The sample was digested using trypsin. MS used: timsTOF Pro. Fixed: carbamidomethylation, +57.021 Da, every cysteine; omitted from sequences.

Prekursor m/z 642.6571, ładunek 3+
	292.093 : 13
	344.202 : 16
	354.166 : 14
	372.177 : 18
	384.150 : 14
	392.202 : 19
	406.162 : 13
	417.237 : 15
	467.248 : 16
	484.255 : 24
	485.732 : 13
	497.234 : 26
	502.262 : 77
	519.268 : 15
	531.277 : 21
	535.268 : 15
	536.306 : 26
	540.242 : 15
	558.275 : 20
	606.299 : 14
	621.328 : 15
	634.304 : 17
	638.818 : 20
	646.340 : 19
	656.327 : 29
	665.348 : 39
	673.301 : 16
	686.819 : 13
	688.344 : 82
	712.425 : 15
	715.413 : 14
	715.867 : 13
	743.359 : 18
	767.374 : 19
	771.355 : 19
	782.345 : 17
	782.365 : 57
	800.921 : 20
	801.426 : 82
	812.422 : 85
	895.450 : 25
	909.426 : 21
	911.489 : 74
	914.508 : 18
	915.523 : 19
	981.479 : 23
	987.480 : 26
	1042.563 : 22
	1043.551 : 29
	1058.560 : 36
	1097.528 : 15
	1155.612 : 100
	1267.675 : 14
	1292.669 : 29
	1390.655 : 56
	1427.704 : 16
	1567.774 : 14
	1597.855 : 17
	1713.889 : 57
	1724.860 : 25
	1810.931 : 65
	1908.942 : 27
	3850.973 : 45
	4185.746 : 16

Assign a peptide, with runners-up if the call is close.
* DPNGLHHPFVFEFELK 0.99

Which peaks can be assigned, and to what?
1155.612: y9
812.422: y6
911.489: y7
1810.931: y15
1713.889: y14
1390.655: b12
665.348: y5
1058.560: y8
656.327: PNGLHH internal
1292.669: y10
536.306: y4
497.234: b5
767.374: PFVFEF internal
771.355: b7
743.359: a7
372.177: HHP internal
634.304: b6
1097.528: b10-NH3
519.268: PNGLH internal
384.150: b4
606.299: a6
406.162: EFE internal
686.819: b12-H2O^2

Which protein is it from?
Elongation of very long chain fatty acids protein (EDS130_LOCUS12305, A0A814D3J0, Adineta ricciae), residues 30 to 45; number of other genes with the same peptide: 1.

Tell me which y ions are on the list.
y4, y5, y6, y7, y8, y9, y10, y14 and y15.